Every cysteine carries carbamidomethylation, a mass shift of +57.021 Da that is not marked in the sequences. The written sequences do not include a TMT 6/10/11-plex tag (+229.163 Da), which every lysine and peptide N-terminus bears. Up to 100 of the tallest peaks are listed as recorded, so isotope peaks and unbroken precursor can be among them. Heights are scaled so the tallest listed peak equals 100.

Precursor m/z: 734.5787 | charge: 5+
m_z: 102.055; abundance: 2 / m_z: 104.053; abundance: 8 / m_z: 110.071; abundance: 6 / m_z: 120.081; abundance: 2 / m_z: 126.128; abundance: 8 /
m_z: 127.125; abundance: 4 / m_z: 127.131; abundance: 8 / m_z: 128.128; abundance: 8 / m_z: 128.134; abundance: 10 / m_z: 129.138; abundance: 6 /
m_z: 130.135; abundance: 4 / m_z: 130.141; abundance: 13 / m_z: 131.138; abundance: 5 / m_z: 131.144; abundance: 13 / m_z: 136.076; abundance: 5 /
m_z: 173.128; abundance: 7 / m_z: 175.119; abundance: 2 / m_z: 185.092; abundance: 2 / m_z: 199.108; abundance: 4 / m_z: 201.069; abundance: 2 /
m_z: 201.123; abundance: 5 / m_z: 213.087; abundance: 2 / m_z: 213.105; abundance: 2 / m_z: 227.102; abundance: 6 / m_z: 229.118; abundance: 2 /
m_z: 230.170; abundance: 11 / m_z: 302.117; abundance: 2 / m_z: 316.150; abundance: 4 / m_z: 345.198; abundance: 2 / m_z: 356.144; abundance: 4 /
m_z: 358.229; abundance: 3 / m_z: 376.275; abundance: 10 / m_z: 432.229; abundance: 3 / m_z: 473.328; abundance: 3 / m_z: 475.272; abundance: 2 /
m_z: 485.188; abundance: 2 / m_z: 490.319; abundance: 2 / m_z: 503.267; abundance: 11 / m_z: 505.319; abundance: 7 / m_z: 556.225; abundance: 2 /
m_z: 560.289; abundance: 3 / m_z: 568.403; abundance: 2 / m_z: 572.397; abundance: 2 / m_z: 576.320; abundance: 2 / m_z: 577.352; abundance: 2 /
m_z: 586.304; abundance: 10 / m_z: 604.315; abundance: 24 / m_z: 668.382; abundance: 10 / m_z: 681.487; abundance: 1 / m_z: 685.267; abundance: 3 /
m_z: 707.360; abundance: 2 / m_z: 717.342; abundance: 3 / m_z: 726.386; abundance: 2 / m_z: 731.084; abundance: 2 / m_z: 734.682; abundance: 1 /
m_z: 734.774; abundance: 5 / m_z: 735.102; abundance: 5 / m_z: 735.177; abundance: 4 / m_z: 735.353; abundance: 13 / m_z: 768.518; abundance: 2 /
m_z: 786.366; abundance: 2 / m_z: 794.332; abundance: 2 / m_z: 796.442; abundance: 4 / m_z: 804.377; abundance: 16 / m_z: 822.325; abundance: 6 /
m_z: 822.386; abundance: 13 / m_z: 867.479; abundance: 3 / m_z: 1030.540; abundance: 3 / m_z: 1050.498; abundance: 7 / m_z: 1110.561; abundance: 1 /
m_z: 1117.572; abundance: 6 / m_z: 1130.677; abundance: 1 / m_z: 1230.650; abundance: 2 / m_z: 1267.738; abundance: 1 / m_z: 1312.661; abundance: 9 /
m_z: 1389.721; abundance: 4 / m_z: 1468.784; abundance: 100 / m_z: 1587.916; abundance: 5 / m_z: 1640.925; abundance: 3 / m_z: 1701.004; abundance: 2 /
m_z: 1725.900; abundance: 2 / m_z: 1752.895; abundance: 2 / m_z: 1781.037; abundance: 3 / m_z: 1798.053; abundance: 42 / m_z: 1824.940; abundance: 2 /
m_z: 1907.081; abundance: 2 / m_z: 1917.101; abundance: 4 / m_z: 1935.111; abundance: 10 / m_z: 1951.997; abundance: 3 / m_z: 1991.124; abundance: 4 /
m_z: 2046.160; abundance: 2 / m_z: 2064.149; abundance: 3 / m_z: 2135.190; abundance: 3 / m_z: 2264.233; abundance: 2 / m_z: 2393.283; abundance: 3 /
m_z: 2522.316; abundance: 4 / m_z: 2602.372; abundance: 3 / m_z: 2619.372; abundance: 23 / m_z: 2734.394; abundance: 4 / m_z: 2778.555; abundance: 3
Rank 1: DSATMSLDPEEEAEHPIKISYAQYEK - confident, 99%
Calculated monoisotopic mass: 3667.8536 Da; Error: +1.0 ppm; Share of listed intensity explained: 66%; Cleavages seen: 24 of 25; Protein: Protein-glutamine gamma-glutamyltransferase E (TGM3, Q08188); Location: 537-562; Species: Homo sapiens; Observed mass: 3667.857 Da; Order not shown by the fragments: M5-S6
Fragment ions: imm(E) at 102.055 | imm(M) at 104.053 | imm(H) at 110.071 | tag reporter at 126.128 | tag reporter at 127.125 | tag reporter at 127.131 | tag reporter at 128.128 | tag reporter at 128.134 | tag reporter at 129.138 | tag reporter at 130.135 | tag reporter at 130.141 | tag reporter at 131.138 | tag reporter at 131.144 | imm(Y) at 136.076 | internal SL-28 at 173.128 | internal DP-28 at 185.092 | internal PE-28 at 199.108 | internal SL at 201.123 | internal DP at 213.087 | internal PE at 227.102 | internal LD at 229.118 | tag ion at 230.170 | internal SLD at 316.150 | b1 at 345.198 | internal PEE at 356.144 | y1 at 376.275 | b2 at 432.229 | a3 at 475.272 | internal PEEE at 485.188 | b3 at 503.267 | y2 at 505.319 | internal PEEEA at 556.225 | internal PIK at 568.403 | a4 at 576.320 | b4-18 at 586.304 | b4 at 604.315 | y3 at 668.382 | internal PIKI at 681.487 | internal PEEEAE at 685.267 | b5-18 at 717.342 | internal PIKIS at 768.518 | y4 at 796.442 | b6-18 at 804.377 | b6 at 822.386 | y5 at 867.479 | y6 at 1030.540 | b8 at 1050.498 | y7 at 1117.572 | y8 at 1230.650 | y9 at 1587.916 | y10 at 1701.004 | y11-17 at 1781.037 | y11 at 1798.053 | y12-18 at 1917.101 | y12 at 1935.111 | y13-18 at 2046.160 | y13 at 2064.149 | y14 at 2135.190 | y15 at 2264.233 | y16 at 2393.283 | y17 at 2522.316 | y18 at 2619.372 | y19 at 2734.394

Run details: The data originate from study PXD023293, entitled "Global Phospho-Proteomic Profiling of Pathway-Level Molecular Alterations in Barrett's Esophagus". Species sampled: Homo sapiens. Recorded for this sample: material: esophageal biopsy; multiplexed: Barrett's esophagus, paired adjacent normal and non-Barrett's control biopsies. Protease for the digest: trypsin. The data come from Q Exactive HF-X. Fragment m/z values are singly charged equivalents where a charge could be assigned, and as recorded otherwise.